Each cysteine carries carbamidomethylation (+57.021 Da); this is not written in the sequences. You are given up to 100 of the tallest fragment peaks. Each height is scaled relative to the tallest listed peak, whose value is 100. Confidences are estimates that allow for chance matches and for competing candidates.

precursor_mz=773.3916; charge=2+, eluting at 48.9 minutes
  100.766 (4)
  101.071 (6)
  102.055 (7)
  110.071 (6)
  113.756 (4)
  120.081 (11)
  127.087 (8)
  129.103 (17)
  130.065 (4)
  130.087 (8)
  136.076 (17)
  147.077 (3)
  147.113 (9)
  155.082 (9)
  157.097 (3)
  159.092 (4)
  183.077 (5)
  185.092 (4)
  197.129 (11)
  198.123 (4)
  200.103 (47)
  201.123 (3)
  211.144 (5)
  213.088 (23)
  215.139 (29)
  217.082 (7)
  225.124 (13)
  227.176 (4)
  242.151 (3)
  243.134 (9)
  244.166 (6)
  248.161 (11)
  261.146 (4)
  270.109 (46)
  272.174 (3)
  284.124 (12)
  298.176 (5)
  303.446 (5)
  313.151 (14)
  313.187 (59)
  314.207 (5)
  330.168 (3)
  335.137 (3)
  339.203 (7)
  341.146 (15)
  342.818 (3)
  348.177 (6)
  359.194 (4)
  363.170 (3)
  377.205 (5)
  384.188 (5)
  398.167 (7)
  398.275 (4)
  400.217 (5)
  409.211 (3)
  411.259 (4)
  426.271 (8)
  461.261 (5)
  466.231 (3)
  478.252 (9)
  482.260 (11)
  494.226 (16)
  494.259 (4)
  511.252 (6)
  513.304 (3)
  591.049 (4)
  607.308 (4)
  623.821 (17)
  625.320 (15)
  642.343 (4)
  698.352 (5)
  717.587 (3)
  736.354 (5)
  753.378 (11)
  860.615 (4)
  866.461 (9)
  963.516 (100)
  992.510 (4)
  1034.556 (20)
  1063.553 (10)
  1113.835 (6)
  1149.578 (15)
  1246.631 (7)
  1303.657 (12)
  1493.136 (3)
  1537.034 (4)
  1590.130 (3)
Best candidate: ELGPDAPLQFTETK
Chance of being right: 0.99
Calculated monoisotopic mass: 1544.7722 Da | Error: -2.3 ppm | Intensity explained: 60% | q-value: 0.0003 | Protein match: Putative succinate-semialdehyde dehydrogenase [NADP(+)] 2 (aldC, O33340) | Residues: 432-445 | Species: Mycobacterium tuberculosis | Observed mass: 1544.769 Da
Marked peaks:
ion	m/z
y8	963.52
internal GPD	270.11
a2	215.14
internal PD	213.09
y9	1034.56
y11^2	623.82
y1-H2O	129.10
b5-H2O	494.23
internal GPDA	341.15
y5	625.32
y10	1149.58
b2-H2O	225.12
y12	1303.66
internal PDA	284.12
imm F	120.08
y2	248.16
y6	753.38
y8^2	482.26
y4	478.25
y7	866.46
internal GP	155.08
y1	147.11
b2	243.13
internal GP-CO	127.09
y1-NH3	130.09
internal PLQ	339.20
y11	1246.63
a1	102.06
imm Q	101.07
internal PL	211.14
y6-NH3	736.35
y3	377.21
y3-H2O	359.19
y5-H2O	607.31
internal PD-CO	185.09
internal PDAPL	494.26
internal LQ	242.15

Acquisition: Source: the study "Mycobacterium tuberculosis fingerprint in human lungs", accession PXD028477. Organisms in this study: Homo sapiens and Mycobacterium tuberculosis H37Rv. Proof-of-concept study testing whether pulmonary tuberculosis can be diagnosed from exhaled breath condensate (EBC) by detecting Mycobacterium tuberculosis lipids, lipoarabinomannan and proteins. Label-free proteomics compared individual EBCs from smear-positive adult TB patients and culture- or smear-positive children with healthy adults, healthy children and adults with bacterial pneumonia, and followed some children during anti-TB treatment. Sample details: material: exhaled breath condensate; extract: total protein, trypsin digest. The protease used was trypsin. What were the spectra measured on? Q Exactive HF-X.